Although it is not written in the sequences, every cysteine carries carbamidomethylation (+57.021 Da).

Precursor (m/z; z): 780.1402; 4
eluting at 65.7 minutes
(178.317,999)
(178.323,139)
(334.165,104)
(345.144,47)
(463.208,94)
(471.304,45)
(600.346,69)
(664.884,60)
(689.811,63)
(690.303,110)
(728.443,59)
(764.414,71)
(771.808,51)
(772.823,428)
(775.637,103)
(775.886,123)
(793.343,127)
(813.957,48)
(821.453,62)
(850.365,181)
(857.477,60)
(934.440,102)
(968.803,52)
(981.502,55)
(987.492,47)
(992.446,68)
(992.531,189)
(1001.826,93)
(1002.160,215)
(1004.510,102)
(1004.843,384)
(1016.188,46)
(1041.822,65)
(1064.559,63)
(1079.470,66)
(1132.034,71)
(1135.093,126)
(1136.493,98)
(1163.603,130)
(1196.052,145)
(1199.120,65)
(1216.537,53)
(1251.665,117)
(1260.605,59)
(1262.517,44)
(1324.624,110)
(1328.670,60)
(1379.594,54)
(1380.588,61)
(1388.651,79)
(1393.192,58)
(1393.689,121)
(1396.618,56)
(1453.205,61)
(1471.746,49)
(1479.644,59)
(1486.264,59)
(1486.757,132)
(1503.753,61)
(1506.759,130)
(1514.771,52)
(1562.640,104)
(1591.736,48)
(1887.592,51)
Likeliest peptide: CRELGCGAASGTPSGILYEPPAEKEQKVL 99%
Modified residues: only the fixed ones; Elemental formula: C133H217N37O45S2; Intensity explained: 39%; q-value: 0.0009; Protein match: CD5 antigen-like (CD5L, O43866); Location: 62-90; Residues whose order the peaks leave open: C1-R2, L4-C6, T12-I16, L17-Y18, E19-A22
What each peak is: c28^3 M+1 = 1002.160 | c7 = 850.365 | c23^2 = 1196.052 | z23^2 = 1163.603 | c6 = 793.343 | z22^2 = 1135.093 | parent-NH3^4 = 775.886 | z27^2 M+1 = 1393.689 | z11 = 1251.665 | c25^2 = 1324.624 | c2 = 334.165 | parent-H2O^4 = 775.637 | c18^2 = 934.440 | c11 = 1136.493 | c3 = 463.208 | c28^3 = 1001.826 | c26^2 = 1388.651 | z13^2 = 764.414 | z5 = 600.346 | c9 = 992.446 | c10 = 1079.470 | z7 = 857.477 | z26^2 = 1328.670 | z6 = 728.443 | z27^2 = 1393.192 | c27^3 = 968.803 | c16 = 1591.736 | z4 = 471.304

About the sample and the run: Species sampled: Homo sapiens. Sample details: method: Orbitrap Fusion Lumos, chymotrypsin digest, EThcD. The protein sample was treated with chymotrypsin for digestion. The data were collected using EThcD fragmentation.